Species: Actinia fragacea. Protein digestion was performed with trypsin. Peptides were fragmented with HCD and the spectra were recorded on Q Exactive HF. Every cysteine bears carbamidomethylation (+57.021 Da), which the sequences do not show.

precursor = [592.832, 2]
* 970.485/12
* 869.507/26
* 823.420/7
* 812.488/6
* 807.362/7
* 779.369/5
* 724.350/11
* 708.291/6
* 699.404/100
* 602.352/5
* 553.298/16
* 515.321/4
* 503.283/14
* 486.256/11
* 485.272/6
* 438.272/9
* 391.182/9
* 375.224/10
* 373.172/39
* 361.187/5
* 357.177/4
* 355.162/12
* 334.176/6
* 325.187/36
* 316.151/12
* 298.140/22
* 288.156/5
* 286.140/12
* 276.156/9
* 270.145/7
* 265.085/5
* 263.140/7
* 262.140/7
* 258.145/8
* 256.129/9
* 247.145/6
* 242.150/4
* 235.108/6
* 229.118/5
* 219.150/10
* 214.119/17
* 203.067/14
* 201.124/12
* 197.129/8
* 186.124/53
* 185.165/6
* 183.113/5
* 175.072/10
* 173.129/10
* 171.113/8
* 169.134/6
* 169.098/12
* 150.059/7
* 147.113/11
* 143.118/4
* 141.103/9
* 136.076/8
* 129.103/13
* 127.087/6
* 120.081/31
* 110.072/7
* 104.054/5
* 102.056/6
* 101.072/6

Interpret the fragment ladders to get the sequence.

Precursor (2+) at m/z 592.832: neutral mass 1183.649 Da.

y series from the C-terminal end, starting value H2O + H+ (19.018):
y1 147.113: +128.095 = K
y2 262.140: +115.027 = D
y3 375.224: +113.084 = L/I
y4 503.283: +128.059 = Q
y5 602.352: +99.069 = V
y6 699.404: +97.052 = P
y7 812.488: +113.084 = L/I
y8 869.507: +57.019 = G
Step from the last y ion to MH+: 315.15 = a gap, not read here

The b series is read from the N-terminus and starts from a proton (1.007):
b2 203.067: +202.060 = a gap that may be A + M, or D + S (this step gives no order)
b3 316.151: +113.084 = L/I
b4 373.172: +57.021 = G
b5 486.256: +113.084 = L/I

Reading, N- to C-terminus: [gap 202.060]LGLPVQLDK (unresolved stretches are given as masses). I and L are not distinguished.

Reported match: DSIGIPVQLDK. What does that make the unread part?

202.060 Da is DS, whose residues add up to 202.059.
Its calculated mass is 1183.645 Da, and the precursor gives 1183.649.

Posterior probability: 0.99
Assignments: 101.072 -> immonium Q | 129.103 -> y1-H2O | 147.113 -> y1 | 175.072 -> a2 | 203.067 -> b2 | 258.145 -> internal SIG | 262.140 -> y2 | 288.156 -> a3 | 298.140 -> b3-H2O | 316.151 -> b3 | 325.187 -> internal PVQ | 355.162 -> b4-H2O | 357.177 -> internal QLD | 373.172 -> b4 | 375.224 -> y3 | 438.272 -> internal IPVQ | 485.272 -> y4-H2O | 486.256 -> b5 | 503.283 -> y4 | 553.298 -> internal PVQLD | 602.352 -> y5 | 699.404 -> y6 | 812.488 -> y7 | 869.507 -> y8